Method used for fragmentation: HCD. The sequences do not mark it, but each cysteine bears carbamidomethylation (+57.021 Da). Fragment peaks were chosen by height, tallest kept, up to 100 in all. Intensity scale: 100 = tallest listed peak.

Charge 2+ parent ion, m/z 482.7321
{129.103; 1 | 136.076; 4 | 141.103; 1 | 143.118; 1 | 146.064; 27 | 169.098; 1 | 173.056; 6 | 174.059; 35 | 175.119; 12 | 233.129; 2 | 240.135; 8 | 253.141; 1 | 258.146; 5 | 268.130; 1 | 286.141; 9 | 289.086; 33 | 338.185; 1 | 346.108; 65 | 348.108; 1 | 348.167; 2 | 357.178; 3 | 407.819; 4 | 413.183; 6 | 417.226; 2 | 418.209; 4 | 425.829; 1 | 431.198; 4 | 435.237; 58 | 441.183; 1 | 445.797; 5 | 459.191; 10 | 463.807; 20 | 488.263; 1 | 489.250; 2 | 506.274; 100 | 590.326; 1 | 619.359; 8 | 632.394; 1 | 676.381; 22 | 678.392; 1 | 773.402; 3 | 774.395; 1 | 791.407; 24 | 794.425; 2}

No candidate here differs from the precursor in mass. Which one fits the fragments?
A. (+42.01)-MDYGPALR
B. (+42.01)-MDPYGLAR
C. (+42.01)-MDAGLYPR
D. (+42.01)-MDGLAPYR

D

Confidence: very high
Matched peaks: 175.12 -> y1 | 338.19 -> y2 | 435.24 -> y3 | 506.27 -> y4 | 619.36 -> y5 | 676.38 -> y6 | 791.41 -> y7 | 174.06 -> b1 | 289.09 -> b2 | 346.11 -> b3 | 459.19 -> b4 | 417.23 -> y3-H2O | 418.21 -> y3-NH3 | 488.26 -> y4-H2O | 489.25 -> y4-NH3 | 773.40 -> y7-H2O | 441.18 -> b4-H2O | 146.06 -> a1 | 431.20 -> a4 | 141.10 -> int(AP-CO) | 169.10 -> int(AP) | 173.06 -> int(DG) | 286.14 -> int(DGL) | 357.18 -> int(DGLA) | 136.08 -> imm(Y)